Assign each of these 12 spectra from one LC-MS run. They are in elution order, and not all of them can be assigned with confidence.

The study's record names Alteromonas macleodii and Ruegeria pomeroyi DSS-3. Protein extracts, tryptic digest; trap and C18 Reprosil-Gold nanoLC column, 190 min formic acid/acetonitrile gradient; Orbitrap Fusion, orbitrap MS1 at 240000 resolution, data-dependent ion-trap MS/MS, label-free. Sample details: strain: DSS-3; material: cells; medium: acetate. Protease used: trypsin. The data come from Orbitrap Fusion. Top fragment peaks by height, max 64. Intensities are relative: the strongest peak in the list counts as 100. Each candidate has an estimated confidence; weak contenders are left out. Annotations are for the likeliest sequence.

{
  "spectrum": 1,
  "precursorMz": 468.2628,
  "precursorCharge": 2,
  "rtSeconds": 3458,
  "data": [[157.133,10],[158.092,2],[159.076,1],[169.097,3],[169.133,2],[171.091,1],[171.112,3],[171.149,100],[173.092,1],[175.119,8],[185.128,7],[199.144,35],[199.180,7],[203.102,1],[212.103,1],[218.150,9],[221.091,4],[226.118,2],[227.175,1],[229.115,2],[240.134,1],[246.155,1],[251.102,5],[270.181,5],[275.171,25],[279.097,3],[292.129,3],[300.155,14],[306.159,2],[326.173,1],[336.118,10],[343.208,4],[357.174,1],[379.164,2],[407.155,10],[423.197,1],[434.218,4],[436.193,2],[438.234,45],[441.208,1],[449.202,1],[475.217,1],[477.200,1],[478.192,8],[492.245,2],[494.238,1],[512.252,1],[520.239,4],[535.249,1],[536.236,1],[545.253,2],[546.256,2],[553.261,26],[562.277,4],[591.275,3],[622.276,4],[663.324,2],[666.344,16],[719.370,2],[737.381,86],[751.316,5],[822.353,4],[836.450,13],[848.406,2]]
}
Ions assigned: y2 +AK (218.150) | y3 +G (275.171) | y4 +Y (438.234) | y5 +D (553.261) | y6 +I (666.344) | y7 +A (737.381) | y8 +V (836.450) | b2 +VV (199.144) | b3 +A (270.181) | y5-H2O (535.249) | y5-NH3 (536.236) | y7-H2O (719.370) | a2 (171.149) | int(AI-CO) (157.133) | int(VA) (171.112) | int(AI) (185.128) | int(YG) (221.091) | int(DY-CO) (251.102) | int(DY) (279.097) | int(YGA) (292.129) | int(AID) (300.155) | int(DYG) (336.118) | int(DYGA) (407.155) | int(IDYG) (449.202)
Likeliest peptide: VVAIDYGAK [99%]
Probable second peptide in the scan: LIPAGTGGATQQMR/3 at m/z 467.58, with y1 (175.119) | b2 (227.175) | y2 (306.159) | y3 (434.218) | y4 (562.277) | y5 (663.324) | y8 (848.406)

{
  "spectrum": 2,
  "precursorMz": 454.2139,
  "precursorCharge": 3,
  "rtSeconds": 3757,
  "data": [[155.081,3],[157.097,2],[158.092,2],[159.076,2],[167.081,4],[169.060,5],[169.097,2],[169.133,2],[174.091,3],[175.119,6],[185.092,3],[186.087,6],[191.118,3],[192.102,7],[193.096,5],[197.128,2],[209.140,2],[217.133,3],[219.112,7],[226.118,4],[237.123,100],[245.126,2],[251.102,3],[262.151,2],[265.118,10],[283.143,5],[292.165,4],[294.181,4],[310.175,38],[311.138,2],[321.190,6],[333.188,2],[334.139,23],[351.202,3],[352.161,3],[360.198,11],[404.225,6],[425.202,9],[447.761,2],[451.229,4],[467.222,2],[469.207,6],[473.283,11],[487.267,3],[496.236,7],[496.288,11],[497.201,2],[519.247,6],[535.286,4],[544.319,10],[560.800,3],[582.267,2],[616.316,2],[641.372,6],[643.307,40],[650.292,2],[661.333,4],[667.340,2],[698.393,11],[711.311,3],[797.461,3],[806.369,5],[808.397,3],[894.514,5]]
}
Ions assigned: none
Likeliest peptide: unassigned
Several fragments fit a peptide of similar m/z: ANPSPPVGPALGQR/3 at m/z 454.25, with y1 (175.119) | b2 (186.087) | y3 (360.198) | b5 (467.222) | y4 (473.283) | y5 (544.319) | y6 (641.372) | y7 (698.393) | y8 (797.461) | y9 (894.514)

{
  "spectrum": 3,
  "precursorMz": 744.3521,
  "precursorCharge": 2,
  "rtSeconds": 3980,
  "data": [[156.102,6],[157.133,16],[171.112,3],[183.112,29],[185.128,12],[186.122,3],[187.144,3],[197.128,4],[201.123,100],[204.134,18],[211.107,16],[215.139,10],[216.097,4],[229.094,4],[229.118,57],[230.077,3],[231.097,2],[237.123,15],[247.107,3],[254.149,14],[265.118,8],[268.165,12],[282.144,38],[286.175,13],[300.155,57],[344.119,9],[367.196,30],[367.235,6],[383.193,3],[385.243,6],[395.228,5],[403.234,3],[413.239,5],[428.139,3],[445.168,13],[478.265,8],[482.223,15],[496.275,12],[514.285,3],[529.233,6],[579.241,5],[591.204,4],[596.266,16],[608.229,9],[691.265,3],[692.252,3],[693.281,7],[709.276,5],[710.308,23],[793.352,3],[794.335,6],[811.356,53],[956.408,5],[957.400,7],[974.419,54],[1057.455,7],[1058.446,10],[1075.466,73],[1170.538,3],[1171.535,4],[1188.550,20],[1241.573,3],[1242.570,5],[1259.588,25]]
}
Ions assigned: y2 +GK (204.134) | y3 +Y (367.196) | y4 +D (482.223) | y5 +N (596.266) | y6 +N (710.308) | y7 +T (811.356) | y8 +Y (974.419) | y9 +T (1075.466) | y10 +L (1188.550) | y11 +A (1259.588) | b2 +EV (229.118) | b3 +A (300.155) | b4 +L (413.239) | b5 +T (514.285) | y2-H2O (186.122) | y5-NH3 (579.241) | y6-NH3 (693.281) | y7-H2O (793.352) | y7-NH3 (794.335) | y8-H2O (956.408) | y8-NH3 (957.400) | y9-H2O (1057.455) | y9-NH3 (1058.446) | y9-H2O^2 (529.233) | y10-H2O (1170.538) | y11-H2O (1241.573) | y11-NH3 (1242.570) | b2-H2O (211.107) | b3-H2O (282.144) | b4-H2O (395.228) | b5-H2O (496.275) | a2 (201.123) | a4 (385.243) | int(AL-CO) (157.133) | int(VA) (171.112) | int(AL) (185.128) | int(LT-CO) (187.144) | int(LT-H2O) (197.128) | int(LT) (215.139) | int(TN) (216.097) | int(NN) (229.094) | int(ND) (230.077) | int(TY-CO) (237.123) | int(TY-H2O) (247.107) | int(TY) (265.118) | int(ALT-H2O) (268.165) | int(ALT) (286.175) | int(NND) (344.119) | int(TNND) (445.168) | y10-H2O isotope (1171.535)
Likeliest peptide: EVALTYTNNDYGK [99%]

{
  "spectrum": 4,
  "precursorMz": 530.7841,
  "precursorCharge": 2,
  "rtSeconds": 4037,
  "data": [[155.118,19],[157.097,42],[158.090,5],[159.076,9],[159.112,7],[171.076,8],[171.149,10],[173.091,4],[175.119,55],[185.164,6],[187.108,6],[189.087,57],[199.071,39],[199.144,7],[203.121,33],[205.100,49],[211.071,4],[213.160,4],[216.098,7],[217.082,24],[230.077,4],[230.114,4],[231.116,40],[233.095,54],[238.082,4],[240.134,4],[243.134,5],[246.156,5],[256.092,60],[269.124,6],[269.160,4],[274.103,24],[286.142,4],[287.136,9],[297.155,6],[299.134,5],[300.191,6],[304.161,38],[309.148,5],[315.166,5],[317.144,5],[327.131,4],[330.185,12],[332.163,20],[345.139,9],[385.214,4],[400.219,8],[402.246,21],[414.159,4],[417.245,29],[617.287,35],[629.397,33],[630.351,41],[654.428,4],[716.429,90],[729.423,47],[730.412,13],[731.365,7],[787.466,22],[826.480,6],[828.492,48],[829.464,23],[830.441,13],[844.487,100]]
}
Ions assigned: y1 +R (175.119) | y2 +E (304.161) | y3 +L (417.245) | y5 +VI (629.397) | y6 +S (716.429) | y7 +A (787.466) | y8 +G (844.487) | b2 +DT (217.082) | b3 +G (274.103) | b4 +A (345.139) | y1-NH3 (158.090) | y2-NH3 (287.136) | y3-NH3 (400.219) | y8-H2O (826.480) | b2-H2O (199.071) | b3-H2O (256.092) | b4-H2O (327.131) | b5-H2O (414.159) | a2 (189.087) | a4 (317.144) | int(TG) (159.076) | int(SV-CO) (159.112) | int(VI-CO) (185.164) | int(SV) (187.108) | int(VI) (213.160) | int(GAS) (216.098) | int(TGA) (230.114) | int(LE) (243.134) | int(SVI) (300.191) | int(GASV) (315.166)
Likeliest peptide: DTGASVILER [99%]
Probable second peptide in the scan: TMVVVEGVAR/2 at m/z 530.80, with b2 (233.095) | y2 (246.156) | b3 (332.163) | y4 (402.246) | y7 (729.423) | y8 (828.492)

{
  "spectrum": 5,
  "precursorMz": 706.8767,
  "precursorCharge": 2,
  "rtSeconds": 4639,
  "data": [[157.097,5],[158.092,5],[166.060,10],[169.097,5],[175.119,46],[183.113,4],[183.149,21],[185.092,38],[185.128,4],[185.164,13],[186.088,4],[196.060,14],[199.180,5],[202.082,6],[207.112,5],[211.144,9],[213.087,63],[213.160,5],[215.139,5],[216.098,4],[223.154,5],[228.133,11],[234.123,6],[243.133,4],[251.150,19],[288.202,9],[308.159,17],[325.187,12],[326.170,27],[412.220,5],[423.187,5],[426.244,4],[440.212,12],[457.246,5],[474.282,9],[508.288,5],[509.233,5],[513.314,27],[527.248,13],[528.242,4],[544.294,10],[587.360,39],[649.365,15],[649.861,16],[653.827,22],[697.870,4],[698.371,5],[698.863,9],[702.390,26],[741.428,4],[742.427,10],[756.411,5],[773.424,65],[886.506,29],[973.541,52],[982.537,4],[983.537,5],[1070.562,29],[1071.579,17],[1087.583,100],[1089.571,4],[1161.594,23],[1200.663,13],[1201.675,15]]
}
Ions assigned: y1 +R (175.119) | y4 +NGK (474.282) | y5 +L (587.360) | y6 +D (702.390) | y7 +A (773.424) | y8 +L (886.506) | y9 +S (973.541) | y10 +N (1087.583) | y10^2 (544.294) | y11 +I (1200.663) | y12^2 +P (649.365) | b2 +DP (213.087) | b3 +I (326.170) | b4 +N (440.212) | b5 +S (527.248) | y1-NH3 (158.092) | y4-NH3 (457.246) | y10-NH3 (1070.562) | b3-H2O (308.159) | b4-NH3 (423.187) | b5-H2O (509.233) | a2 (185.092) | a4 (412.220) | p-H2O^2 (697.870) | p-NH3^2 (698.371) | int(PI-CO) (183.149) | int(LA) (185.128) | int(NS) (202.082) | int(PI) (211.144) | int(IN) (228.133) | int(PIN) (325.187) | y12^2 isotope (649.861) | y11 isotope (1201.675)
Likeliest peptide: DPINSLADLNGKR [99%]

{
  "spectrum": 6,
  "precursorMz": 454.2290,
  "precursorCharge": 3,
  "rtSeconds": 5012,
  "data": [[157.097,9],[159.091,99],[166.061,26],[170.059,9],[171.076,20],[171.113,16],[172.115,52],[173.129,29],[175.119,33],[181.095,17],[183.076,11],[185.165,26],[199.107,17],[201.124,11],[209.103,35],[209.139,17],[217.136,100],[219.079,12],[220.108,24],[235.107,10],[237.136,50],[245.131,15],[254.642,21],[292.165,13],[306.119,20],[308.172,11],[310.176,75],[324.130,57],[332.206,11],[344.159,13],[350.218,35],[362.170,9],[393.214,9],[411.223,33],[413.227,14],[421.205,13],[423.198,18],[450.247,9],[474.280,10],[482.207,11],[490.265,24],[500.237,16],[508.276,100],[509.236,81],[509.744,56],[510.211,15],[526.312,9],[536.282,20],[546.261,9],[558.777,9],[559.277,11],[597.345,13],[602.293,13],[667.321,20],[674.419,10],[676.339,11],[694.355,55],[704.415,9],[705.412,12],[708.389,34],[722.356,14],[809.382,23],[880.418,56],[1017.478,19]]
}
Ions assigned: y2 +YK (310.176) | y3 +T (411.223) | y4 +P (508.276) | y4^2 (254.642) | y5 +W (694.355) | y6 +D (809.382) | y7 +A (880.418) | y8 +H (1017.478) | y9^2 +V (558.777) | b2 +ML (245.131) | b6 (667.321) | y2-H2O (292.165) | y3-H2O (393.214) | y4-H2O (490.265) | y5-H2O (676.339) | y8-H2O^2 (500.237) | a2 (217.136) | int(PT-CO) (171.113) | int(PT-H2O) (181.095) | int(PT) (199.107) | int(HA) (209.103) | int(VH-CO) (209.139) | int(VH) (237.136) | int(VHA) (308.172) | int(HAD) (324.130) | int(PTY-H2O) (344.159) | int(LVH) (350.218) | int(PTY) (362.170) | int(VHAD) (423.198) | int(HADW) (510.211) | imm. W (159.091) | y9^2 isotope (559.277)
Likeliest peptide: MLVHADWPTYK [99%]

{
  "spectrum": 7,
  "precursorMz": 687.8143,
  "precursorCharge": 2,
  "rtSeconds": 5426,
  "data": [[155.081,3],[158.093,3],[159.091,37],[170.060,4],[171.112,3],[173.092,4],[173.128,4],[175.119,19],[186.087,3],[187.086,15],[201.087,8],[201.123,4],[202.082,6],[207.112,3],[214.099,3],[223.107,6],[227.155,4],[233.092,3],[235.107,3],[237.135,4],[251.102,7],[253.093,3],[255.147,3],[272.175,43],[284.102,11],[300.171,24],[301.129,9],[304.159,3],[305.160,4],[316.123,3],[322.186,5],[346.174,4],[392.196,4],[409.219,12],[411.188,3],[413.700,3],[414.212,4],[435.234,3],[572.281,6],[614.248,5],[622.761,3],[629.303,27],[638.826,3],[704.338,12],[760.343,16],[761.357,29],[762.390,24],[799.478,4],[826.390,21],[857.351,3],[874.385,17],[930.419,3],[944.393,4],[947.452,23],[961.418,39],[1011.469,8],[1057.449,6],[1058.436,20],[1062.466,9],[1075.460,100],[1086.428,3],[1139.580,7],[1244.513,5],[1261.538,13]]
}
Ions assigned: y1 +R (175.119) | y2 +F (322.186) | y3 +S (409.219) | y4 +Y (572.281) | y5 +G (629.303) | y6 +M (760.343) | y7 +N (874.385) | y8 +S (961.418) | y9 +N (1075.460) | y10 +W (1261.538) | b2 +IW (300.171) | b3 +N (414.212) | y1-NH3 (158.093) | y2-NH3 (305.160) | y3-NH3 (392.196) | y7-NH3 (857.351) | y8-NH3 (944.393) | y9-H2O (1057.449) | y9-NH3 (1058.436) | y10-NH3 (1244.513) | y10-NH3^2 (622.761) | a2 (272.175) | int(NS) (202.082) | int(SF-CO) (207.112) | int(YS-CO) (223.107) | int(YS-H2O) (233.092) | int(SF) (235.107) | int(YS) (251.102) | int(WN) (301.129) | int(NSN) (316.123) | imm. W (159.091)
Likeliest peptide: IWNSNMGYSFR [99%]

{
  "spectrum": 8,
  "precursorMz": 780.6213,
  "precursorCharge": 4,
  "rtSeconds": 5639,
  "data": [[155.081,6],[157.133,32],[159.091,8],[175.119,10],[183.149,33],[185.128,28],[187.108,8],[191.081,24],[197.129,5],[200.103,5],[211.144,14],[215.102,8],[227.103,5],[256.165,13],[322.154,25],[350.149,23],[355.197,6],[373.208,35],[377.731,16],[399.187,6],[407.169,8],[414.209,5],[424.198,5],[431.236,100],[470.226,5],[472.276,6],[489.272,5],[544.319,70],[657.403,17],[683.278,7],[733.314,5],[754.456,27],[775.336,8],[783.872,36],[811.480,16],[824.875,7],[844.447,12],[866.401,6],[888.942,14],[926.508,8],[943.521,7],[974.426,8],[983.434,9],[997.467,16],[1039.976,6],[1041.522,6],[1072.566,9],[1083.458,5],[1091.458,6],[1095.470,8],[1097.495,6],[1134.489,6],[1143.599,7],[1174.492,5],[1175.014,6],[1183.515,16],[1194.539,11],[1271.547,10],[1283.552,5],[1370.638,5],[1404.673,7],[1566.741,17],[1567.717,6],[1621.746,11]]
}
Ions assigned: y1 +R (175.119) | y4 +GQA (431.236) | y5 +L (544.319) | y6 +I (657.403) | y7 +P (754.456) | y7^2 (377.731) | y8 +G (811.480) | y9 +D (926.508) | y10 +D (1041.522) | b2 +AL (185.128) | b3 +A (256.165) | b9 (866.401) | b11 +GC(cam) (1083.458) | b15^2 (775.336) | b16^2 +V (824.875) | b19^2 +TSE (983.434) | b20^2 +L (1039.976) | b21^2 +D (1097.495) | b23^2 +DG (1183.515) | y4-NH3 (414.209) | b19-H2O^2 (974.426) | a2 (157.133) | int(GP) (155.081) | int(PI-CO) (183.149) | int(QA) (200.103) | int(PI) (211.144)
Likeliest peptide: ALAAGDTEHGC(cam)TVHEVTSELDDGPILGQAR [99%]
Probable second peptide in the scan: DVTTAEVNAAVEAAAK/2 at m/z 780.40, with b2 (215.102) | y9 (844.447) | y10 (943.521) | y11 (1072.566) | y12 (1143.599)

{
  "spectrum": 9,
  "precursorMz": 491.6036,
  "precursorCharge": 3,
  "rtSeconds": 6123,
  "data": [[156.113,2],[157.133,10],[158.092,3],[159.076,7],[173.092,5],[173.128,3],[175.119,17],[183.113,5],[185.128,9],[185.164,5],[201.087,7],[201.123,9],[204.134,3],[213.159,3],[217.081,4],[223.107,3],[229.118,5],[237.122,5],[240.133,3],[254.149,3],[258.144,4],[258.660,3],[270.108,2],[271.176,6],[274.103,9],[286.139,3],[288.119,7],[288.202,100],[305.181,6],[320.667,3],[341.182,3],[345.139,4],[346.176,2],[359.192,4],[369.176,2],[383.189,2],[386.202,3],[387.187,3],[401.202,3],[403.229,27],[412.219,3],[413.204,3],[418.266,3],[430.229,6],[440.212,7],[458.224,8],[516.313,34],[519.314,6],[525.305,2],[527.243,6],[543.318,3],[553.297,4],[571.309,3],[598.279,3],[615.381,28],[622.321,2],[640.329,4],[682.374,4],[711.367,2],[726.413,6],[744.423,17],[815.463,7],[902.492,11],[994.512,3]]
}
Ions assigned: y1 +R (175.119) | y2 +L (288.202) | y3 +D (403.229) | y4 +I (516.313) | y4^2 (258.660) | y5 +V (615.381) | y6 +E (744.423) | y7 +A (815.463) | y8 +S (902.492) | b2 +LA (185.128) | b4 +TD (401.202) | b5 +G (458.224) | b6 +I (571.309) | y1-NH3 (158.092) | y2-NH3 (271.176) | y3-NH3 (386.202) | y6-H2O (726.413) | b4-H2O (383.189) | b5-H2O (440.212) | b6-H2O (553.297) | b7-H2O (640.329) | b8-H2O (711.367) | a2 (157.133) | a5 (430.229) | int(SA) (159.076) | int(AT) (173.092) | int(IS-CO) (173.128) | int(IS-H2O) (183.113) | int(VI-CO) (185.164) | int(AE) (201.087) | int(IS) (201.123) | int(VI) (213.159) | int(TD) (217.081) | int(EV) (229.118) | int(GIS-H2O) (240.133) | int(GIS) (258.144) | int(ATD-H2O) (270.108) | int(TDG) (274.103) | int(DGI) (286.139) | int(ATD) (288.119) | int(ATDG) (345.139) | int(TDGI) (387.187)
Likeliest peptide: LATDGISAEVIDLR [99%]

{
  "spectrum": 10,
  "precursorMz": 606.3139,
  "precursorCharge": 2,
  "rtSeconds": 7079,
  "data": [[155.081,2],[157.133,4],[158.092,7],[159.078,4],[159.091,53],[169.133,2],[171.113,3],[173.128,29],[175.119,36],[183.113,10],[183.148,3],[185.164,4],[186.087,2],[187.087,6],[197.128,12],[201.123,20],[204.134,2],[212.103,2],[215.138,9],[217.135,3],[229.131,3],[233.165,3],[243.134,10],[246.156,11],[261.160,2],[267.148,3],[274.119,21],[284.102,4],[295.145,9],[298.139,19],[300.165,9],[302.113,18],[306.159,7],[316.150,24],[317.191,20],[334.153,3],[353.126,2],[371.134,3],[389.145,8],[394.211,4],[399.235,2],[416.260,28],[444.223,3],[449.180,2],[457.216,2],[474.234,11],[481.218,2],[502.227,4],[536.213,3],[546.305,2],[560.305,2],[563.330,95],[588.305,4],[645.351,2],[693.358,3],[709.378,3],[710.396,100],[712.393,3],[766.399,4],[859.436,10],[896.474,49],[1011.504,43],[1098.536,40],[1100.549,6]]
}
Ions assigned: y1 +R (175.119) | y2 +A (246.156) | y3 +A (317.191) | y4 +V (416.260) | y5 +F (563.330) | y6 +F (710.396) | y7 +W (896.474) | y8 +D (1011.504) | y9 +S (1098.536) | b2 +LS (201.123) | b3 +D (316.150) | b4 +W (502.227) | y1-NH3 (158.092) | y2-NH3 (229.131) | y3-NH3 (300.165) | y4-NH3 (399.235) | y5-NH3 (546.305) | b2-H2O (183.113) | b3-H2O (298.139) | a2 (173.128) | a4 (474.234) | int(VA) (171.113) | int(FF-CO) (267.148) | int(DW-CO) (274.119) | int(FF) (295.145) | int(DW) (302.113) | int(WF-CO) (306.159) | int(WF) (334.153) | int(SDW-H2O) (371.134) | int(SDW) (389.145) | int(FFV) (394.211) | int(DWF) (449.180) | int(SDWF) (536.213) | imm. W (159.091)
Likeliest peptide: LSDWFFVAAR [99%]

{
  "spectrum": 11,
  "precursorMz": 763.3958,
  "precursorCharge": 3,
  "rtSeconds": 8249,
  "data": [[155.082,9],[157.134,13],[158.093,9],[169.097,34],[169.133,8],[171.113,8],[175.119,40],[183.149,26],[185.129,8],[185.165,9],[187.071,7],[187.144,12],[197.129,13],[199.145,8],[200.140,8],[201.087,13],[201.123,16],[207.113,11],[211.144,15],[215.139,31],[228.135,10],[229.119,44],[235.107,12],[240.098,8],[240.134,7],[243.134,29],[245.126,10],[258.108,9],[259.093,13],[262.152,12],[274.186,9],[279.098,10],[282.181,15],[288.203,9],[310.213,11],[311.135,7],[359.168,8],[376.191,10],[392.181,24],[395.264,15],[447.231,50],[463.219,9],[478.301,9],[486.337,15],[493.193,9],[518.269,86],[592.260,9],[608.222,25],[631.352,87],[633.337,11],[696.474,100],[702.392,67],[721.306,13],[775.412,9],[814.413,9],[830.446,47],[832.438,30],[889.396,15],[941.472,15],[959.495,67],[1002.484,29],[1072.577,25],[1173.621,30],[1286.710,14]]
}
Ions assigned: y1 +R (175.119) | y2 +S (262.152) | y3 +N (376.191) | y4 +A (447.231) | y5 +A (518.269) | y6 +L (631.352) | y7 +A (702.392) | y8 +Q (830.446) | y9 +E (959.495) | y10 +I (1072.577) | y11 +T (1173.621) | y12 +L (1286.710) | b2 +ID (229.119) | b3 +Y (392.181) | b4 +A (463.219) | b5 +E (592.260) | b6 +E (721.306) | b8 +PA (889.396) | b9 +I (1002.484) | y1-NH3 (158.093) | y2-NH3 (245.126) | y3-NH3 (359.168) | y9-H2O (941.472) | a2 (201.123) | int(AI-CO) (157.134) | int(PA) (169.097) | int(AI) (185.129) | int(LT-CO) (187.144) | int(LT-H2O) (197.129) | int(AE) (201.087) | int(YA-CO) (207.113) | int(LT) (215.139) | int(YA) (235.107) | int(EQ-H2O) (240.098) | int(IE) (243.134) | int(EQ) (258.108) | int(EE) (259.093) | int(DY) (279.098) | int(PAI) (282.181) | int(PAIL) (395.264) | int(YAEE) (493.193)
Likeliest peptide: IDYAEEPAILTIEQALAANSR [99%]

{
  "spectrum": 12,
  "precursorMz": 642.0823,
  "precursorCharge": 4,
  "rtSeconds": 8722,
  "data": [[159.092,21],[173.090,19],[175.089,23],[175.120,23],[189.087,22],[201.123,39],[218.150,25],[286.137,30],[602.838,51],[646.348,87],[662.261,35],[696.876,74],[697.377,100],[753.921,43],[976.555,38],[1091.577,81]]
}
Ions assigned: y2 +AK (218.150) | y9 (976.555) | y10 +D (1091.577) | y11^2 +L (602.838) | y12^2 +S (646.348) | y13^2 +T (696.876) | b6 (662.261) | y2-NH3 (201.123) | a2 (175.089) | int(TS) (189.087) | int(IGD) (286.137) | y13^2 isotope (697.377)
Likeliest peptide: AMGC(cam)EIIGDIITSLDTSARPFVAK [90%]